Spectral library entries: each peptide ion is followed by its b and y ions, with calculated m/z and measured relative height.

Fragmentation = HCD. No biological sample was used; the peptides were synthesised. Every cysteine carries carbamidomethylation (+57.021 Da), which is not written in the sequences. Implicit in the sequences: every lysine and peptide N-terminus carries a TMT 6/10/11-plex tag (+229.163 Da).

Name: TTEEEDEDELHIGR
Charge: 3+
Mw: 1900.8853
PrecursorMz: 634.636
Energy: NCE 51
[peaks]
1178.490|7 b(8)
1063.463|2 b(7)
934.420|22 b(6)
839.437|4 y(7)
819.393|16 b(5)
724.410|9 y(6)
690.351|60 b(4)
595.367|20 y(5)
561.308|100 b(3)
482.283|42 y(4)
432.266|69 b(2)
345.224|78 y(3)
331.218|67 b(1)
241.645|29 y(4)²⁺
232.140|73 y(2)
175.119|73 y(1)

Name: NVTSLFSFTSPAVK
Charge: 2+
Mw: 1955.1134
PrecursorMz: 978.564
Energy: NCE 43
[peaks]
1226.662|3 b(9)
1212.683|5 y(9)
1125.614|3 b(8)
1065.614|5 y(8)
978.546|19 b(7)
891.514|21 b(6)
831.514|7 y(6)
744.445|35 b(5)
730.466|17 y(5)
643.434|54 y(4)
631.361|54 b(4)
546.381|8 y(3)
544.329|39 b(3)
475.344|25 y(2)
443.282|45 b(2)
376.276|61 y(1)
344.213|100 b(1)

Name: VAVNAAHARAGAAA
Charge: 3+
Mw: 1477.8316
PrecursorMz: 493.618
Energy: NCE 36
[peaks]
980.502|6 y(11)
866.459|11 y(10)
795.422|37 y(9)
755.461|47 b(6)
724.385|100 y(8)
695.399|17 b(13)²⁺
684.424|77 b(5)
659.881|36 b(12)²⁺
624.362|17 b(11)²⁺
613.387|72 b(4)
587.326|69 y(7)
516.289|48 y(6)
499.344|41 b(3)
446.764|8 b(7)²⁺
400.276|55 b(2)
398.215|10 y(9)²⁺
362.696|39 y(8)²⁺
329.239|16 b(1)
161.092|14 y(2)

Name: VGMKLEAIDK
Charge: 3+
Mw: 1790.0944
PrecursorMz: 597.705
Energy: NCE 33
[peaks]
1116.685|2 b(6)
917.551|7 y(6)
804.466|12 y(5)
731.939|67 y(9)²⁺
708.420|68 b(9)²⁺
703.428|7 y(8)²⁺
675.424|35 y(4)
650.907|26 b(8)²⁺
637.908|12 y(7)²⁺
604.387|21 y(3)
594.365|49 b(7)²⁺
558.846|100 b(6)²⁺
517.301|5 b(3)
494.325|28 b(5)²⁺
491.303|25 y(2)
437.783|21 b(4)²⁺
386.260|5 b(2)
376.276|77 y(1)
329.239|32 b(1)

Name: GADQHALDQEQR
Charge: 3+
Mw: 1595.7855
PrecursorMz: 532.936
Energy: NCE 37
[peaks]
996.486|3 y(8)
859.427|47 y(7)
809.410|1 b(6)
788.390|48 y(6)
738.373|3 b(5)
675.306|29 y(5)
647.815|2 b(10)²⁺
601.314|100 b(4)
583.294|4 b(9)²⁺
560.279|34 y(4)
519.264|9 b(8)²⁺
498.746|7 y(8)²⁺
473.256|77 b(3)
461.751|3 b(7)²⁺
432.220|4 y(3)
405.209|24 b(6)²⁺
369.690|54 b(5)²⁺
358.229|5 b(2)
303.178|21 y(2)
287.192|1 b(1)
175.119|11 y(1)